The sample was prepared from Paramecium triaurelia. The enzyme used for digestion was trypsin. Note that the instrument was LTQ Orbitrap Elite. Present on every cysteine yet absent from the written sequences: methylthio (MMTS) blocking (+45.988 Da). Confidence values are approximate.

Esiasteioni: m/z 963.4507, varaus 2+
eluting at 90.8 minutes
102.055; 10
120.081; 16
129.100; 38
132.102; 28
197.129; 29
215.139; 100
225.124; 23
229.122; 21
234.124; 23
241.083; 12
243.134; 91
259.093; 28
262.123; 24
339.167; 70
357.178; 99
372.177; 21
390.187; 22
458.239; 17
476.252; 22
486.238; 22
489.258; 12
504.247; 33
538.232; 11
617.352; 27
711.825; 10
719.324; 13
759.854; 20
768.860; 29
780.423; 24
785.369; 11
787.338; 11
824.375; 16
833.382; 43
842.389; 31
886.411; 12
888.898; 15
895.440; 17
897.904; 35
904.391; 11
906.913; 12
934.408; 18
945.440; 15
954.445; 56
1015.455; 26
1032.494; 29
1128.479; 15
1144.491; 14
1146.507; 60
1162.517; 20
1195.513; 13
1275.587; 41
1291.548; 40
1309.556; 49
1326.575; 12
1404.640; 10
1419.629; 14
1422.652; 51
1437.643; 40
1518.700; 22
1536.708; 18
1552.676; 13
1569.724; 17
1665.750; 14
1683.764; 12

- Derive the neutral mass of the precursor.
  1924.887 Da, from (m/z − 1.00728) × 2.

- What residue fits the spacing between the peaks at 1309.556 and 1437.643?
  Gap 128.087: lysine (K), residue mass 128.095.

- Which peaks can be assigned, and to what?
  y1 +I 132.10
y3 +EE 390.19
y4 +V 489.26
y5 +K 617.35
y6 +Y 780.42
y7 +D 895.44
y8 +H 1032.49
y10 +EN 1275.59
y11 +F 1422.65
y11^2+ 711.83
y12 +F 1569.72
y12^2+ 785.37
y13 +N 1683.76
y13^2+ 842.39
b2 +EI 243.13
b3 +N 357.18
b4 +F 504.25
b10 1309.56
b11 +K 1437.64
b11^2+ 719.32
b12 +V 1536.71
b12^2+ 768.86
b13 +E 1665.75
b13^2+ 833.38
b14^2+ +E 897.90
y3-H2O 372.18
y11-H2O 1404.64
y12-NH3 1552.68
b2-H2O 225.12
b3-H2O 339.17
b4-H2O 486.24
b9-H2O 1128.48
b10-H2O 1291.55
b11-H2O 1419.63
b12-H2O 1518.70
b12-H2O^2+ 759.85
b13-H2O^2+ 824.38
b14-H2O^2+ 888.90
a1 102.06
a2 215.14
a4 476.25
parent-H2O^2+ 954.45
int. EE-H2O 241.08
int. EE 259.09
int. NFFE 538.23
immonium F 120.08

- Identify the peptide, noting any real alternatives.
  EINFFENHDYKVEEI
ID confidence: 0.99
Other possibilities: -

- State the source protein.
  Cytidyltransferase-like domain-containing protein (POCTA_138.1.T0890078, A0A8S1WFU6, Paramecium octaurelia), residues 407 to 421 (not unique: other genes encoding it, 3).

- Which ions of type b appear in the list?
  b2, b3, b4, b10, b11, b12, b13 and b14.

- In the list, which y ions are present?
  y1, y3, y4, y5, y6, y7, y8, y10, y11, y12 and y13.

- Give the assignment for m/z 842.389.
  For m/z 842.389, the assignment is y13^2+: the last 13 residues (NFFENHDYKVEEI), charge 2+.